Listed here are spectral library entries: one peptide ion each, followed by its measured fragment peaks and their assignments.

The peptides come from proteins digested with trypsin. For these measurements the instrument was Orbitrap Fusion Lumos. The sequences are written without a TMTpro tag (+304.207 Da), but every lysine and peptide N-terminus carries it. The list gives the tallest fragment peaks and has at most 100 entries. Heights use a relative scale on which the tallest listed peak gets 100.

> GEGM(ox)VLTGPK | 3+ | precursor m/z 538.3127
183.113[7]
200.139[5]
211.108[3]
226.164[3] <y1++>
226.817[21]
232.177[4]
233.181[5]
242.149[5]
259.666[6]
274.690[18] <y2++>
299.060[8]
301.059[6]
305.214[8] <whole tag>
324.187[10]
330.721[14]
348.171[15]
351.709[6]
358.699[9]
376.251[14]
393.209[11]
402.213[4]
417.034[6]
443.747[2]
447.289[32]
451.320[100] <y1+>
476.949[2]
491.280[5] <b2+>
518.325[50]
518.371[3]
548.300[30] <b3+>
548.372[25] <y2+>
550.388[49]
560.374[2]
605.395[20] <y3+>
631.337[10] <b4-CH4SO+>
647.367[32]
661.420[18]
678.447[24]
695.335[52] <b4+>
706.443[21] <y4+>
716.388[16]
730.401[8] <b5-CH4SO+>
734.400[20]
766.405[8] <a5+>
785.412[7]
793.432[7]
794.402[21] <b5+>
803.421[48]
821.431[33]
916.501[2]
917.513[3]
934.519[5]
1321.311[2]
How sure: 99%